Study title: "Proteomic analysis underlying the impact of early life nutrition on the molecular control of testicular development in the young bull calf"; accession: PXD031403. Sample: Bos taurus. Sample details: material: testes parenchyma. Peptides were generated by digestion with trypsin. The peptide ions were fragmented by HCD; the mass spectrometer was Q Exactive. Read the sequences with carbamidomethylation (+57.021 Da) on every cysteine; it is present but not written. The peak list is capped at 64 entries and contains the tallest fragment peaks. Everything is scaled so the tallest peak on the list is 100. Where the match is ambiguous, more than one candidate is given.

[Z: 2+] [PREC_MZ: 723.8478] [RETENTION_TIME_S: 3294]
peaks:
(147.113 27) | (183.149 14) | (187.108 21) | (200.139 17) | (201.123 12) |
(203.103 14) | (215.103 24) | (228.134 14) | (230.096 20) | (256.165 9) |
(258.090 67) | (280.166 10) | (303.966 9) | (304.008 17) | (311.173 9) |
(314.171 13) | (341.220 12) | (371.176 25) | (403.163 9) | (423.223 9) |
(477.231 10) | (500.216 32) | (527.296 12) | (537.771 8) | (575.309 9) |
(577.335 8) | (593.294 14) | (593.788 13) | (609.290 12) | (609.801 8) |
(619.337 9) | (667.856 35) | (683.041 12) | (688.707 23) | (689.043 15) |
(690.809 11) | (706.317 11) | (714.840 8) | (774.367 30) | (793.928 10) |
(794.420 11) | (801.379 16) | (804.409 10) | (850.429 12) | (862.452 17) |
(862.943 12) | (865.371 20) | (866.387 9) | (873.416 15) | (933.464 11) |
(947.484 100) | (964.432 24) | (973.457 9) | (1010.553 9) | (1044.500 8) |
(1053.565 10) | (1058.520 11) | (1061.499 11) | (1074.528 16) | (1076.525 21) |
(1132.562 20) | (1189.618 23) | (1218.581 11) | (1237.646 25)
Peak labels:
y(1) +K 147.113
y(4) +SQD 477.231
y(7) +PLY 850.429
y(8) +P 947.484
y(9) +E 1076.525
y(10) +I 1189.618
b(2) +PC 258.090
b(3) +I 371.176
b(4) +E 500.216
y(9)-H2O 1058.520
a(2) 230.096
precursor-H2O^2 714.840
int CIE 403.163
Candidate: PCIEPPLYSQDK
Match probability: 0.99
Elemental formula: C64H99N15O21S; Precursor mass error: -3.5 ppm; Matched intensity: 34%; Cleavages seen: 6 of 11